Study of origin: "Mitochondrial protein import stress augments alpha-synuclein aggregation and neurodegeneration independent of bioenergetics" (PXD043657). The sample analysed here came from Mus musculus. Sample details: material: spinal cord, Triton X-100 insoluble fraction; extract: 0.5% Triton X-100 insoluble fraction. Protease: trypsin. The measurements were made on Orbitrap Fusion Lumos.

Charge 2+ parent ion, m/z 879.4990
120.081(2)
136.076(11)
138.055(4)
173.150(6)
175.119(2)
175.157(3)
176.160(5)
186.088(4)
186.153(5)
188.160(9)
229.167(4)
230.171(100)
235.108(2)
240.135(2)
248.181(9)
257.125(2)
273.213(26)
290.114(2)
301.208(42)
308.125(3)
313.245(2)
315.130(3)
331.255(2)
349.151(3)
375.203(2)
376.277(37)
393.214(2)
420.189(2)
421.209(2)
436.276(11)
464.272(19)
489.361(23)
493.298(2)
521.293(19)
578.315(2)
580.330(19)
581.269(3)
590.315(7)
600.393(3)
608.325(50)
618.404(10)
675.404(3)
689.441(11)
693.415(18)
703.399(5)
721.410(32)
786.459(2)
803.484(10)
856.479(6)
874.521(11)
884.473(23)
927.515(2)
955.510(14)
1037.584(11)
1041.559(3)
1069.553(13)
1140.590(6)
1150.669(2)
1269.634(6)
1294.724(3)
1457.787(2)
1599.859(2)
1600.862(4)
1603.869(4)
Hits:
* [+229.1629]-AYGSIYANAELK[+229.1629]	99%
Mods: a TMT 6/10/11-plex tag on the N-terminus and a TMT 6/10/11-plex tag on K12
Elemental formula: C75[13C]8H130N16[15N]2O23
Theoretical neutral mass: 1756.9765 Da
Intensity explained: 89%
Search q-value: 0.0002
Organism: Mus musculus
Peptide ends: one end was not made by the enzyme
Assignments: [(376.277, "y1"), (489.361, "y2"), (618.404, "y3"), (689.441, "y4"), (803.484, "y5"), (874.521, "y6"), (1037.584, "y7"), (1150.669, "y8"), (1294.724, "y10"), (1457.787, "y11"), (301.208, "b1"), (464.272, "b2"), (521.293, "b3"), (608.325, "b4"), (721.410, "b5"), (884.473, "b6"), (955.510, "b7"), (1069.553, "b8"), (1140.590, "b9"), (1269.634, "b10"), (600.393, "y3-H2O"), (786.459, "y5-NH3"), (590.315, "b4-H2O"), (703.399, "b5-H2O"), (273.213, "a1"), (436.276, "a2"), (493.298, "a3"), (580.330, "a4"), (693.415, "a5"), (856.479, "a6"), (927.515, "a7"), (1041.559, "a8"), (186.088, "internal-AN"), (235.108, "internal-YA"), (257.125, "internal-ANA"), (290.114, "internal-YGS-H2O"), (308.125, "internal-YGS"), (315.130, "internal-NAE"), (349.151, "internal-YAN"), (420.189, "internal-YANA"), (421.209, "internal-YGSI"), (136.076, "imm(Y)"), (230.171, "cleaved tag")]